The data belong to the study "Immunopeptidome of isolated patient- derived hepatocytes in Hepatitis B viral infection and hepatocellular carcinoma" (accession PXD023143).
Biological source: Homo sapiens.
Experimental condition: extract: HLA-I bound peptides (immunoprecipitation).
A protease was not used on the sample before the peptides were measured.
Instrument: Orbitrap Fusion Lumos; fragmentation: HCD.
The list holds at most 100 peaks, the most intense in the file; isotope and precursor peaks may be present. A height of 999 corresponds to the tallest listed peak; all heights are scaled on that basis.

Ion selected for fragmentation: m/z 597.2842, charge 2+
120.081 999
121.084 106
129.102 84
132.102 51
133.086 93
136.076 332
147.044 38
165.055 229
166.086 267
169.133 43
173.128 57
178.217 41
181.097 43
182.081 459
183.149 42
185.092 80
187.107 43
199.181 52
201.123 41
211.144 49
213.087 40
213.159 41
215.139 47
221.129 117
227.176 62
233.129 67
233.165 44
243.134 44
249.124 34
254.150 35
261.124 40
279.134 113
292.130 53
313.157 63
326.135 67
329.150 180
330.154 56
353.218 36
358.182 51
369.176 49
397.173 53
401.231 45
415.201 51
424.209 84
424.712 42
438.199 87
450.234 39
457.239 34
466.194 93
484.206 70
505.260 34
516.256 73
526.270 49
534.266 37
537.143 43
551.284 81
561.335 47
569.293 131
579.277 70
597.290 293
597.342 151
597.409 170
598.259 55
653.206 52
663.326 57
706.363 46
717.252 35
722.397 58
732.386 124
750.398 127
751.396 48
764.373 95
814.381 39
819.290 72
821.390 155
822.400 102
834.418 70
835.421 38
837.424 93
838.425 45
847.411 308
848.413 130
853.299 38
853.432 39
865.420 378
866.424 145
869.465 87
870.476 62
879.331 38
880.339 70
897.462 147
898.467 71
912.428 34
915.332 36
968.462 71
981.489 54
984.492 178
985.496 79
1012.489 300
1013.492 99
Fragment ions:
- 182.081: y1 +Y
- 329.150: y2 +F
- 834.418: y6
- 981.489: y7 +F
- 213.087: b2 +DP
- 516.256: b4 +FR
- 663.326: b5 +F
- 764.373: b6 +T
- 865.420: b7 +T
- 1012.489: b8 +F
- 847.411: b7-H2O
- 424.209: b7-H2O++
- 185.092: a2
- 837.424: a7
- 984.492: a8
- 221.129: int FT-CO
- 249.124: int FT
- 401.231: int PFR
- 750.398: int PFRFTT
- 120.081: imm F
- 136.076: imm Y
- 121.084: imm F iso1
- 330.154: y2 iso1
- 424.712: b7-H2O++ iso1
- 751.396: int PFRFTT iso1
- 835.421: y6 iso1
- 838.425: a7 iso1
- 848.413: b7-H2O iso1
- 866.424: b7 iso1
- 985.496: a8 iso1
- 1013.492: b8 iso1
Plausible peptides: {"DPFRFTTFY": 0.99}
Calculated monoisotopic mass: 1192.5553 Da
Intensity explained: 50%
Bonds covered: 7 of 8
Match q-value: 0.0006
From protein: ATP-binding cassette sub-family C member 3 (ABCC3, O15438)
Observed mass: 1192.554 Da